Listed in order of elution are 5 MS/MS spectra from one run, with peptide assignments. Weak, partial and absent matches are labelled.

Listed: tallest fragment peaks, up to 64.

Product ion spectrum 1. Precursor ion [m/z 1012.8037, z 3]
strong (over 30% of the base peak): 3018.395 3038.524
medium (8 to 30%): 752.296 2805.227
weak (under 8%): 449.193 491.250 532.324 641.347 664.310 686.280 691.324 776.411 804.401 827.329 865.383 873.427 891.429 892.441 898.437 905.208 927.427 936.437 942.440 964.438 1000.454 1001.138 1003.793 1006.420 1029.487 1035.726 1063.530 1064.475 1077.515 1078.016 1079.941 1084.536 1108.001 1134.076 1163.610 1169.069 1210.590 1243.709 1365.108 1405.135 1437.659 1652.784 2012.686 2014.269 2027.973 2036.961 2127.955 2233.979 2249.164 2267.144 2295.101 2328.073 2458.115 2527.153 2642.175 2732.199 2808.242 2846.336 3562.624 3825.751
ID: ALYD[Dehydrated]AELSQMQTHISDTSVVLSM[Oxidation]DNNR
Confidence: 0.05
Other contenders: ALYDAELSQMQT[Dehydrated]HISDTSVVLSM[Oxidation]DNNR (confidence 0.05); ALYDAELSQMQTHIS[Dehydrated]DTSVVLSM[Oxidation]DNNR (confidence 0.05); ALYDAELS[Dehydrated]QMQTHISDTSVVLSM[Oxidation]DNNR (confidence 0.05); something else (confidence 0.80)
Fragment ions under the best match: y6 (752.30), y7 (865.38), y8 (964.44), y9 (1063.53), b20-H2O(2+) (1077.52), b20-NH3(2+) (1078.02), b21-H2O(2+) (1134.08), b15-H2O (1652.78), b21-H2O (2267.14)

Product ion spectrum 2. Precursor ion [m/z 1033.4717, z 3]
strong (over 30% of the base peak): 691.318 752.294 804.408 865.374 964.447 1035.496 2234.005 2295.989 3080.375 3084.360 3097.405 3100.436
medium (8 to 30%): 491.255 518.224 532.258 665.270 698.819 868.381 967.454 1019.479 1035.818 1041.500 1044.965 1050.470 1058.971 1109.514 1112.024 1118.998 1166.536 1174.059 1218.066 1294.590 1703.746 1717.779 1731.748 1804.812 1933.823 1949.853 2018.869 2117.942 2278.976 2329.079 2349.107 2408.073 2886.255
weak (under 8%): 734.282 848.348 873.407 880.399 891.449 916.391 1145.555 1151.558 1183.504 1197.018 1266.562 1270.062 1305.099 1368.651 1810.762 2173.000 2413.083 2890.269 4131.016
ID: none found

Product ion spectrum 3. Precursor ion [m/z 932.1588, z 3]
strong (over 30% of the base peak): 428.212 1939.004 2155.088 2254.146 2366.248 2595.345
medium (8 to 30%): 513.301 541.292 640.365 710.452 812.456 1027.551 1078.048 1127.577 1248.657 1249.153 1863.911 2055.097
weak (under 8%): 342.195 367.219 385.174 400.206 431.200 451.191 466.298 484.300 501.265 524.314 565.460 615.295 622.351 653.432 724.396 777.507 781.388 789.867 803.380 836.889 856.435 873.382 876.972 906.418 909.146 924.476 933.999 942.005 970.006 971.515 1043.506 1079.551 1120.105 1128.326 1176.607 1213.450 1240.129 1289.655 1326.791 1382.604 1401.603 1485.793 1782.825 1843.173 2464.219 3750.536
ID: AQVEIVTDGEEPAEM[Dioxidation]IQVLGPKPALK
Confidence: 0.40
Other contenders: something else (confidence 0.60)
Fragment ions: b4 (428.21), a5 (513.30), b5 (541.29), b6-H2O (622.35), b6 (640.37), y6 (653.43), y7 (710.45), y15(2+) (812.46), b8 (856.44), y16(2+) (876.97), y18(2+) (970.01), y20(2+) (1078.05), y21(2+) (1127.58), y23-NH3(2+) (1240.13), y23(2+) (1248.66), y23(2+)+i (1249.15), y24-NH3(2+) (1289.66), y12 (1326.79), y18 (1939.00), y20 (2155.09), y21 (2254.15), b23 (2464.22), y24 (2595.35)

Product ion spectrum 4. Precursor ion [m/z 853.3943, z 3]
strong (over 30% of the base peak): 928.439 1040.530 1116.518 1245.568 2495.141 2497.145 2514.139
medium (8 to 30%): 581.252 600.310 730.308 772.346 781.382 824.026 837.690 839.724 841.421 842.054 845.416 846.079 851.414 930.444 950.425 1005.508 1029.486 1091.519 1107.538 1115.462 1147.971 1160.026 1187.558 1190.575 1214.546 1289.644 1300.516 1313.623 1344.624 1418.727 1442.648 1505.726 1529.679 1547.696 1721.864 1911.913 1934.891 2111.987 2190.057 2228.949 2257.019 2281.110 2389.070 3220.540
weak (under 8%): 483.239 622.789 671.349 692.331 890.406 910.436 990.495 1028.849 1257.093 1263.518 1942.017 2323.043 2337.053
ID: IKWGDAGAEYVVESTGVFTTM[Oxidation]EK and an aluminium ion in place of three protons (+23.958 Da), position not fixed by the fragments
Confidence: 0.40
Other contenders: something else (confidence 0.60)
Fragment ions: b5 (600.31), b6 (671.35), y6 (772.35), y8-H2O (910.44), y8 (928.44), y9 (1029.49), b10 (1115.46), y10 (1116.52), b11 (1214.55), y11 (1245.57), b12 (1313.62), y12 (1344.62), b13 (1442.65), b14 (1529.68)

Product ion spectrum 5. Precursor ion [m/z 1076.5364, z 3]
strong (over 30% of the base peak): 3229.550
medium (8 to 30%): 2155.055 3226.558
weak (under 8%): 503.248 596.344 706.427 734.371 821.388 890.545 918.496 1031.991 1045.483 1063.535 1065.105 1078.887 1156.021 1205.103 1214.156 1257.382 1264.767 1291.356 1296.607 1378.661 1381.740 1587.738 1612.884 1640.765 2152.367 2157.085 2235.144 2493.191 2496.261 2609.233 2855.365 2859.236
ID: no confident match

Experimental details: The analysed material came from Homo sapiens. Recorded for this sample: material: esophageal biopsy. The peptides come from proteins digested with trypsin. Recorded on timsTOF Pro 2.